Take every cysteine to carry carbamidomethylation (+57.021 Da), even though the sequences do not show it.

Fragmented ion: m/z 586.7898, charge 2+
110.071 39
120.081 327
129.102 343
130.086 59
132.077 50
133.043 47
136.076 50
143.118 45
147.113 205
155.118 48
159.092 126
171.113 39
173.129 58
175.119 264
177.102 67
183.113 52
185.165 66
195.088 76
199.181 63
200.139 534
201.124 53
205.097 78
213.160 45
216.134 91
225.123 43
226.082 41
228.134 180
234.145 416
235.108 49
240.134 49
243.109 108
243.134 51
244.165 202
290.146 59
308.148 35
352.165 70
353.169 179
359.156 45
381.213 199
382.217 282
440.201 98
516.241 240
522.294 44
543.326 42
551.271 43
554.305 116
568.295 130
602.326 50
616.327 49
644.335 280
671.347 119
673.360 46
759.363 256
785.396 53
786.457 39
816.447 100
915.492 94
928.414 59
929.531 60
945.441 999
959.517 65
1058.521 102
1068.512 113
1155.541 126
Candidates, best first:
#1 NIWDKPEDR - 99%
Modified residues: none | Elemental formula: C51H77N15O17 | Calculated monoisotopic mass: 1171.5622 Da | Precursor error: +2.4 ppm | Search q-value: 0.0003 | Neutral mass: 1171.565 Da
Peak labels: y7 (945.441), a2 (200.139), y5 (644.335), y1 (175.119), y6 (759.363), y4 (516.241), b2 (228.134), Imm-W (159.092), y8 (1058.521), y7-NH3 (928.414), y2 (290.146)

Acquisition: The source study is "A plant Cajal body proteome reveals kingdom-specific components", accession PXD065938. The sample was prepared from Nicotiana benthamiana. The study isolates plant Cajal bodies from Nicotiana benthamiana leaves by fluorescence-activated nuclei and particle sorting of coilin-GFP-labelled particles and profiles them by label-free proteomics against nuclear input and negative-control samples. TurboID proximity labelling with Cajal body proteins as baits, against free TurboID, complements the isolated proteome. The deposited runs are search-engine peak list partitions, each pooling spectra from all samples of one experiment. Experimental condition: material: leaf nuclear fractions and isolated Cajal bodies; extract: fluorescence-activated sorted nuclei and particles, crosslink reversed; method: label-free, Orbitrap Exploris 480, top20 HCD; pooled peak list. Peptides were generated by digestion with trypsin. Note that fragments of known charge are reported as if singly charged.